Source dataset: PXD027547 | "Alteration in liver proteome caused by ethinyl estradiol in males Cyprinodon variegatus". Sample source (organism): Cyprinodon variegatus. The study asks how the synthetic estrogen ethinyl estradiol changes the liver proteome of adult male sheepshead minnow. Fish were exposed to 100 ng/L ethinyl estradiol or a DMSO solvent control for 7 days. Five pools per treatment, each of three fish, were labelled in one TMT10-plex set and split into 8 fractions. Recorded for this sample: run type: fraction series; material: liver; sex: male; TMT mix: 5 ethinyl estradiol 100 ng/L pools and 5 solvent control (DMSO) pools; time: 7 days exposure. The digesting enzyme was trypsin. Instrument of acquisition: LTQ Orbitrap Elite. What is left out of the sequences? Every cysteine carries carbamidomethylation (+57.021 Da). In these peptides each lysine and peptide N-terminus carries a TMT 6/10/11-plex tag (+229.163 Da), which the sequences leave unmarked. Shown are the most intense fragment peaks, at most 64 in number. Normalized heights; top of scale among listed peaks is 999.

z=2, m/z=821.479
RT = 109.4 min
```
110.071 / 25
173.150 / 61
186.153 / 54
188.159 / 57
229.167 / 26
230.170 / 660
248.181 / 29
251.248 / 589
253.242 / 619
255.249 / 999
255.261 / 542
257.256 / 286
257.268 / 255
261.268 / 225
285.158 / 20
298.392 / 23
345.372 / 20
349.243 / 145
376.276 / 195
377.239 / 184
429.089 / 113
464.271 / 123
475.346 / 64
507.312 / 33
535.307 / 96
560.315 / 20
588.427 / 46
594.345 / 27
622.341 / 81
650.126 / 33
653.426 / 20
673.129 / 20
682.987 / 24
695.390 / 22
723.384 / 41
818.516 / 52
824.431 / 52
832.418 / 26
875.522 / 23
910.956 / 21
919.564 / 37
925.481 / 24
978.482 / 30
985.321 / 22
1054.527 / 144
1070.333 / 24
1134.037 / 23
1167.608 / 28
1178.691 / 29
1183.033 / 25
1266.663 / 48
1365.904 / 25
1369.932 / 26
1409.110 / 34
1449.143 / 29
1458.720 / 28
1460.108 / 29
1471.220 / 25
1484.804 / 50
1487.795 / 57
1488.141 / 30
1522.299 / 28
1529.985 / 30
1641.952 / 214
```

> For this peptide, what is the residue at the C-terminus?
K, that is, lysine.

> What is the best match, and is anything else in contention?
{"FSASTTTELVK": 0.99}

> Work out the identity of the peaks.
  230.17 intact tag
  349.24 a_1
  376.28 y_1
  377.24 b_1
  464.27 b_2
  475.35 y_2
  507.31 a_3
  535.31 b_3
  588.43 y_3
  594.35 a_4
  622.34 b_4
  695.39 a_5
  723.38 b_5
  818.52 y_5
  824.43 b_6
  919.56 y_6
  925.48 b_7
  1054.53 b_8
  1167.61 b_9
  1178.69 y_9
  1266.66 b_10
  1641.95 prec

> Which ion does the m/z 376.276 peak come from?
m/z 376.276 is y_1: the last residue (K), charge 1+.